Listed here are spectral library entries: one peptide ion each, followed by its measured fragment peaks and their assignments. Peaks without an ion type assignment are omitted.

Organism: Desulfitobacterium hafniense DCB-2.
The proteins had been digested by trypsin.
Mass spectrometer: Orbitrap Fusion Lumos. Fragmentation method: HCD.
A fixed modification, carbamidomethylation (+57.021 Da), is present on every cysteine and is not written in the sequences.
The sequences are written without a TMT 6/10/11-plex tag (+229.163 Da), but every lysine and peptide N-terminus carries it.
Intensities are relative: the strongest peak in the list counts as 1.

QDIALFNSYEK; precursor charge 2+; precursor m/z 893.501
473.260[1.00] = b2
230.172[0.67] = intact tag
657.382[0.55] = b4
586.344[0.37] = b3
770.466[0.32] = b5
376.279[0.27] = y1
1016.531[0.19] = y6
358.232[0.18] = b1
1200.653[0.15] = y8
869.462[0.14] = y5
917.535[0.14] = b6
755.419[0.13] = y4
505.323[0.13] = y2
1129.616[0.12] = y7
330.237[0.12] = a1
668.387[0.11] = y3
1031.578[0.10] = b7
558.349[0.09] = a3
1313.737[0.07] = y9
1428.757[0.07] = y10
742.471[0.06] = a5
629.386[0.06] = a4
1118.612[0.06] = b8
300.158[0.04] = internal DIA
1410.722[0.04] = b10
136.077[0.04] = imm Y
852.436[0.03] = y5-NH3
884.984[0.03] = prec-NH3 2+
120.082[0.03] = imm F
1281.672[0.03] = b9
889.541[0.03] = a6
1263.666[0.03] = b9-H2O
229.120[0.03] = internal DI
456.233[0.02] = b2-NH3
262.121[0.02] = internal FN
1253.680[0.02] = a9
1100.597[0.02] = b8-H2O
487.311[0.02] = y2-H2O
640.355[0.02] = b4-NH3
185.130[0.02] = internal IA
1003.583[0.02] = a7
Estimated probability: 0.99

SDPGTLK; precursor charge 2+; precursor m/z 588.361
744.488[1.00] = y5
432.233[0.98] = b2
230.172[0.57] = intact tag
376.279[0.25] = y1
317.205[0.11] = b1
489.364[0.10] = y2
687.357[0.08] = b5
647.435[0.07] = y4
590.413[0.06] = y3
800.442[0.06] = b6
579.355[0.06] = prec-H2O 2+
289.210[0.05] = a1
859.516[0.05] = y6
726.477[0.05] = y5-H2O
659.362[0.05] = a5
414.223[0.04] = b2-H2O
256.131[0.04] = internal PGT
772.447[0.04] = a6
586.309[0.03] = b4
669.346[0.03] = b5-H2O
238.120[0.02] = internal PGT-H2O
782.433[0.02] = b6-H2O
Estimated probability: 0.99

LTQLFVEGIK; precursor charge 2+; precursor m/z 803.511
230.172[1.00] = intact tag
685.451[0.44] = b4
546.387[0.44] = y3
832.521[0.43] = b5
572.366[0.43] = b3
376.279[0.40] = y1
343.258[0.33] = b1
444.307[0.31] = b2
921.570[0.29] = y6
675.430[0.27] = y4
1117.655[0.26] = b8
315.263[0.25] = a1
1060.633[0.23] = b7
931.589[0.21] = b6
774.499[0.17] = y5
1034.654[0.17] = y7
1263.759[0.16] = y9
544.371[0.12] = a3
1230.743[0.10] = b9
657.456[0.10] = a4
230.116[0.09] = internal TQ
1162.717[0.09] = y8
489.364[0.07] = y2
657.419[0.06] = y4-H2O
903.594[0.06] = a6
554.355[0.06] = b3-H2O
343.200[0.06] = internal TQL
426.295[0.05] = b2-H2O
120.082[0.04] = imm F
416.311[0.03] = a2
Estimated probability: 0.99

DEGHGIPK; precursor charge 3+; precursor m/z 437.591
473.333[1.00] = y2
531.267[0.83] = b3
334.667[0.59] = b4 2+
110.072[0.48] = imm H
376.280[0.30] = y1
363.178[0.29] = b5 2+
230.172[0.22] = intact tag
474.245[0.18] = b2
725.349[0.18] = b5
345.201[0.14] = b1
237.170[0.09] = y2 2+
668.327[0.08] = b4
640.332[0.07] = a4
446.249[0.06] = a2
503.272[0.05] = a3
643.441[0.04] = y4
195.089[0.03] = internal GH
354.173[0.03] = b5-H2O 2+
697.353[0.03] = a5
167.094[0.03] = internal GH-CO
513.256[0.01] = b3-H2O
252.112[0.01] = internal GHG
586.419[0.01] = y3
455.323[0.01] = y2-H2O
317.206[0.01] = a1
324.133[0.01] = internal EGH
Estimated probability: 0.99

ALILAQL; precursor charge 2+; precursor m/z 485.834
527.380[1.00] = b3
414.295[0.67] = b2
640.465[0.61] = b4
301.210[0.20] = b1
242.152[0.17] = y2-H2O
711.503[0.14] = b5
243.136[0.13] = y2-NH3
499.385[0.11] = a3
386.300[0.10] = a2
132.103[0.08] = y1
101.072[0.07] = imm Q
230.172[0.06] = intact tag
200.105[0.06] = internal AQ
612.470[0.05] = a4
273.215[0.05] = a1
157.135[0.02] = internal LA-CO
314.174[0.02] = y3-NH3
260.163[0.02] = y2
185.130[0.02] = internal LA
683.508[0.01] = a5
839.563[0.01] = b6
Estimated probability: 0.99

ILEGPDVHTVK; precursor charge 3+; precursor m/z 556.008
854.491[1.00] = b6
576.398[0.78] = y3
110.072[0.52] = imm H
475.350[0.42] = y2
376.280[0.36] = y1
585.387[0.32] = b3
230.172[0.29] = intact tag
642.409[0.27] = b4
348.228[0.24] = y4-H2O 2+
343.258[0.23] = b1
953.560[0.23] = b7
456.344[0.20] = b2
713.458[0.15] = y4
237.137[0.14] = internal VH
357.233[0.11] = y4 2+
315.263[0.11] = a1
270.111[0.08] = internal GPD
239.116[0.07] = internal HT
695.448[0.07] = y4-H2O
558.389[0.07] = y3-H2O
397.762[0.07] = y5-H2O 2+
925.565[0.07] = a7
213.089[0.06] = internal PD
209.142[0.03] = internal VH-CO
545.814[0.03] = b8 2+
550.005[0.03] = prec-H2O 3+
587.333[0.03] = b9-H2O 2+
338.186[0.03] = internal VHT
532.316[0.03] = y8-H2O 2+
596.839[0.03] = y9-H2O 2+
624.399[0.03] = b4-H2O
428.348[0.02] = a2
320.175[0.02] = internal VHT-H2O
406.768[0.02] = y5 2+
221.105[0.02] = internal HT-H2O
541.321[0.02] = y8 2+
836.480[0.02] = b6-H2O
596.338[0.02] = b9 2+
812.528[0.02] = y5
211.121[0.02] = internal HT-CO
243.136[0.01] = internal LE
Estimated probability: 0.99